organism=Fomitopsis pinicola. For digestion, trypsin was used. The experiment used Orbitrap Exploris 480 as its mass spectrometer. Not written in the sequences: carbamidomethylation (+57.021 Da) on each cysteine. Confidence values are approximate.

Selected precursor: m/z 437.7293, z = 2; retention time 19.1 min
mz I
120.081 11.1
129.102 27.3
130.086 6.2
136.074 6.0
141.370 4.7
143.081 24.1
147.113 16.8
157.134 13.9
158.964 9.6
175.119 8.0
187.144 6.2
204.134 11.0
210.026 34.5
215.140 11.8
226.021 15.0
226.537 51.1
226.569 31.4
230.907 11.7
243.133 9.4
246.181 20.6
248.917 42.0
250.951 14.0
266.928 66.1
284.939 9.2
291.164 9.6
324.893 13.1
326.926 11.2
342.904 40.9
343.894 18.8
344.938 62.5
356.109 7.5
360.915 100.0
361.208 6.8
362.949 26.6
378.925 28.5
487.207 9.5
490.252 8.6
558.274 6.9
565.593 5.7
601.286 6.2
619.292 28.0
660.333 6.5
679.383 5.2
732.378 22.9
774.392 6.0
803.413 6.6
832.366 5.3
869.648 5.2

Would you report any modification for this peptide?
No.

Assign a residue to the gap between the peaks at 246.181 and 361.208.
The residue mass of aspartate (D) is 115.027, which matches the gap of 115.027.

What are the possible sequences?
AALEEDVK
Probability: 99%
Other candidates: none in contention

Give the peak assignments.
[(619.292, "y5"), (129.102, "y1-H2O"), (143.081, "b2"), (732.378, "y6"), (246.181, "y2"), (147.113, "y1"), (490.252, "y4"), (361.208, "y3"), (803.413, "y7"), (130.086, "y1-NH3"), (601.286, "y5-H2O")]

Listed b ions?
b2.